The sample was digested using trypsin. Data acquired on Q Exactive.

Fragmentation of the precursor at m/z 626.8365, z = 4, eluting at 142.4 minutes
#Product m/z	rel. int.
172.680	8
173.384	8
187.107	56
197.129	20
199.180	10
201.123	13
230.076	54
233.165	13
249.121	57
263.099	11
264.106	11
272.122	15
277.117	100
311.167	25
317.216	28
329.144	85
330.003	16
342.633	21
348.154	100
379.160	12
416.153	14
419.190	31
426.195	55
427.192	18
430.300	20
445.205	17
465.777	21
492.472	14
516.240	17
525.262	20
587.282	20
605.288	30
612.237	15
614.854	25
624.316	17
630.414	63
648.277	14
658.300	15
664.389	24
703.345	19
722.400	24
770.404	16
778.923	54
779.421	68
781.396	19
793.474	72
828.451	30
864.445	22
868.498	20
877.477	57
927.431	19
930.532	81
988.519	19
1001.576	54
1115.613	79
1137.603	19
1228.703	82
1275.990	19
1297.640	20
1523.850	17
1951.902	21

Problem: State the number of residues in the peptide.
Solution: Number of residues: 23.

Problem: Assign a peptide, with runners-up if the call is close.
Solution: SVFEAAFPVNDVINAHYSILGLK (0.99)

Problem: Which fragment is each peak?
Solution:
187.11 → b2
197.13 → int. PV
201.12 → int. SI
230.08 → int. ND
249.12 → int. FE-CO
272.12 → int. EAA
277.12 → int. FE
311.17 → int. PVN
317.22 → y3
329.14 → int. VND
348.15 → int. FEA
419.19 → int. FEAA
426.20 → int. PVND
430.30 → y4
445.21 → b4-H2O
465.78 → y8^2+
516.24 → b5-H2O
525.26 → int. PVNDV
587.28 → b6-H2O
605.29 → b6
614.85 → y11^2+
630.41 → y6
664.39 → y12^2+
770.40 → y14-NH3^2+
778.92 → y14^2+
779.42 → y14^2+ 13C
793.47 → y7
828.45 → y15^2+
930.53 → y8
1001.58 → y9
1115.61 → y10
1228.70 → y11